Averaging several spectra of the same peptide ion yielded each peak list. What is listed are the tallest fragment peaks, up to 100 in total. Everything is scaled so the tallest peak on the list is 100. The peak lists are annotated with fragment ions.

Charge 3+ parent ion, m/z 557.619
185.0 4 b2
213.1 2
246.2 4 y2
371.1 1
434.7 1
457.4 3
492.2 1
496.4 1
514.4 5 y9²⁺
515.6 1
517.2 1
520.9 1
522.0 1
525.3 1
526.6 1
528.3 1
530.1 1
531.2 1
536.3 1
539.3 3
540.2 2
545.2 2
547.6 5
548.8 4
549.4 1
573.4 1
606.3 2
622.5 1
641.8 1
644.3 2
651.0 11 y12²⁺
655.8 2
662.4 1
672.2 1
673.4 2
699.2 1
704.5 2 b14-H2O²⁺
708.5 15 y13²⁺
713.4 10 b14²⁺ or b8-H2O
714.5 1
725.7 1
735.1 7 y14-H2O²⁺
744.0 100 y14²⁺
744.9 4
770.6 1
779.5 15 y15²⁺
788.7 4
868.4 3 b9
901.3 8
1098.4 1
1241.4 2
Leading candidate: LAADGTDSHMVLVDVK - 99%
Matched intensity: 70%
Protein: Probable serine hydroxymethyltransferase, cytosolic (SPAC24C9.12c, O13972)
Position in protein: 334-349
Residues whose order the peaks leave open: G5-D7, S8-H9, M10-D14, V15-K16

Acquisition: Source species: Schizosaccharomyces pombe. Fragmented using CID. MS2 resolution: low (0.5 m/z tolerance).